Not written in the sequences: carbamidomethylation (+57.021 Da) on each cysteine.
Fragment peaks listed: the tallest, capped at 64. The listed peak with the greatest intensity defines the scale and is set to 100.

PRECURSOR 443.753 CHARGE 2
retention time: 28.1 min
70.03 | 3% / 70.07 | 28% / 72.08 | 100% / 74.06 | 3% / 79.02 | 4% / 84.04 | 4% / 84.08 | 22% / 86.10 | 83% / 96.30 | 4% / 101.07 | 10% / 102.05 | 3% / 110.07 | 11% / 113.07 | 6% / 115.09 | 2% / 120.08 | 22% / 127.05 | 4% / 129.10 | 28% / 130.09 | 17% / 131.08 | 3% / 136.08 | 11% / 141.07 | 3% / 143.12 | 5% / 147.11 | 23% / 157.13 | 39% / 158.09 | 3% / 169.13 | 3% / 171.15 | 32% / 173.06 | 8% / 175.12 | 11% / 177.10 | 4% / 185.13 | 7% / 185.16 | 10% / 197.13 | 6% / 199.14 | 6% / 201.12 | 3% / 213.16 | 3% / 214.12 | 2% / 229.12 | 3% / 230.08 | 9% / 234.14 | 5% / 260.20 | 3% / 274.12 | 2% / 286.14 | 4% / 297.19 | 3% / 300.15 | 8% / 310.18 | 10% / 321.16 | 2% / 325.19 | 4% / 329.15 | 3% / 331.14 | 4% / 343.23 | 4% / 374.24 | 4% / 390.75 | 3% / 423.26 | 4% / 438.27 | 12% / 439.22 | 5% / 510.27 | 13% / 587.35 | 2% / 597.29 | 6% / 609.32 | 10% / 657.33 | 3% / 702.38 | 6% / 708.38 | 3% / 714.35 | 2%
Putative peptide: ALDNVNLK
Confidence in the match: 50%
Other possibilities: ALDNVNIK, probability 50%
I/L variants: identical fragment masses.
Matched peaks under the best match: y1 at 147.11 | y2 at 260.20 | y3 at 374.24 | y5 at 587.35 | y6 at 702.38 | b2 at 185.13 | b3 at 300.15 | y1-H2O at 129.10 | y1-NH3 at 130.09 | a2 at 157.13 | internal LD-CO at 201.12 | internal NV at 214.12 | internal LD at 229.12 | internal DN at 230.08 | internal DNV at 329.15 | immonium V at 72.08 | immonium K-NH3 at 84.08 | immonium L/I at 86.10

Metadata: organism=Escherichia coli. Cleavage enzyme: trypsin. The spectra come from Q Exactive, and fragmentation was by HCD.